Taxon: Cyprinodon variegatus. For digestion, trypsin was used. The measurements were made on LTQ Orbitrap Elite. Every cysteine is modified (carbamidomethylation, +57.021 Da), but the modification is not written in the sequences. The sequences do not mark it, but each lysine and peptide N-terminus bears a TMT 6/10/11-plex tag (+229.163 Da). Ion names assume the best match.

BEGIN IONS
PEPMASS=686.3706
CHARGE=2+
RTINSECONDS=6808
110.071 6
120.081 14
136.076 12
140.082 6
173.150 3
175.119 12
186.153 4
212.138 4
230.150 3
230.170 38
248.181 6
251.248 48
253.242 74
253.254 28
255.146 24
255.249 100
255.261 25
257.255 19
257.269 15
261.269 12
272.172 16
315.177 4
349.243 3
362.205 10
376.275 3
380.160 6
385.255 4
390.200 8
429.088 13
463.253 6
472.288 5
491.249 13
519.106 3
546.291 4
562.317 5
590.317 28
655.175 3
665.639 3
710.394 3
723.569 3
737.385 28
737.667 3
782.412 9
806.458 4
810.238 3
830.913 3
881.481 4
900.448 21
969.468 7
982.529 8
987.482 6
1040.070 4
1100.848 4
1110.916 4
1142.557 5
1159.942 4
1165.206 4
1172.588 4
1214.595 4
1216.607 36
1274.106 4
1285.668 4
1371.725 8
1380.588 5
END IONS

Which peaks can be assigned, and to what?
230.170 is whole tag, 590.317 is b3, 737.385 is b4, 255.146 is y2-NH3, 900.448 is b5, 272.172 is y2, 120.081 is F immonium, 491.249 is b2, 175.119 is y1, 136.076 is Y immonium, 362.205 is a1, 782.412 is y6, 1371.725 is precursor, 982.529 is y8, 390.200 is b1, 969.468 is b6-H2O, 987.482 is b6, 463.253 is a2, 562.317 is a3, 472.288 is y4, 385.255 is y3, 881.481 is y7

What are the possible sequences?
CTVFYSLPR
Estimated probability: 99%

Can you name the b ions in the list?
b1, b2, b3, b4, b5 and b6.

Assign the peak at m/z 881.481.
The ion y7 accounts for m/z 881.481: the last 7 residues (VFYSLPR), charge 1+.

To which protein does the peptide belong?
Complement C4B (Chido/Rodgers blood group) (A0A3Q2CHB6), residues 1513 to 1521; number of other genes with the same peptide: 8.